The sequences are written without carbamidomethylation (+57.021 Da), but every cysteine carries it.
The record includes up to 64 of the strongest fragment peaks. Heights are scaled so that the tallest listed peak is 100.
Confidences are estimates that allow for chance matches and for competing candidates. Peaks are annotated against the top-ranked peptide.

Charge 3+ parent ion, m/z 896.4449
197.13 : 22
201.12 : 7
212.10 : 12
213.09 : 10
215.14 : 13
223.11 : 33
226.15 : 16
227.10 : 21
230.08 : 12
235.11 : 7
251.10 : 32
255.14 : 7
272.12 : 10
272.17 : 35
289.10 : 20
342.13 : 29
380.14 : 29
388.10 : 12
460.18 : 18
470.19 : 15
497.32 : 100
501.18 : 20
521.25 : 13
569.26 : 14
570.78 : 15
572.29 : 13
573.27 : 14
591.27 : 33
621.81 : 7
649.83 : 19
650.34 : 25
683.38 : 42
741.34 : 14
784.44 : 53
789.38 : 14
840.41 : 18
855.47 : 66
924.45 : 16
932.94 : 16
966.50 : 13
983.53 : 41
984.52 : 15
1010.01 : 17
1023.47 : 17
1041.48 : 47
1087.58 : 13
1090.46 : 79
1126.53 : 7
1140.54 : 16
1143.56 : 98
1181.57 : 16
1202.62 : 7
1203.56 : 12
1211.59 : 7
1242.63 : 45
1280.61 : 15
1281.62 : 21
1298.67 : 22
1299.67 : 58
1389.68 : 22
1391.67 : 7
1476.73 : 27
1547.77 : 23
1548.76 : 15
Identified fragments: 272.17 (y2 +PR) | 497.32 (y4 +PK) | 683.38 (y6 +GE) | 784.44 (y7 +T) | 855.47 (y8 +A) | 983.53 (y9 +Q) | 1143.56 (y10 +C) | 572.29 (y10^2) | 1242.63 (y11 +V) | 621.81 (y11^2) | 1389.68 (y12 +F) | 1476.73 (y13 +S) | 1547.77 (y14 +A) | 924.45 (y18^2) | 1181.57 (y23^2) | 197.13 (b2 +VP) | 569.26 (b5 +EDQ) | 840.41 (b8 +TGL) | 1041.48 (b11 +SGG) | 1140.54 (b12 +V) | 1211.59 (b13 +A) | 255.14 (y2-NH3) | 966.50 (y9-NH3) | 1126.53 (y10-NH3) | 1023.47 (b11-H2O) | 1280.61 (b14-H2O) | 201.12 (internal-LS) | 226.15 (internal-PK) | 227.10 (internal-PE) | 235.11 (internal-SF) | 289.10 (internal-CQ) | 342.13 (internal-PED) | 470.19 (internal-PEDQ) | 1281.62 (b14-H2O M+1)
Matches:
1. VPEDQTGLSGGVASFVCQATGEPKPR - very high
Formula: C114H183N33O40S; Theoretical neutral mass: 2686.3021 Da; Precursor mass error: +4.0 ppm; Explained intensity: 60%; Source protein: Receptor-type tyrosine-protein phosphatase F (PTPRF, P10586); Position in protein: 38-63; Taxon: Homo sapiens; Precursor neutral mass: 2686.313 Da

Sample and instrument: Source organism: Homo sapiens. Recorded for this sample: strain: SW1710; material: cultured cells; genotype: empty vector control; health: urothelial carcinoma; medium: DMEM GlutaMAX with 10% fetal calf serum. Protein digestion was performed with trypsin. Spectra were acquired by HCD fragmentation; the instrument was Q Exactive.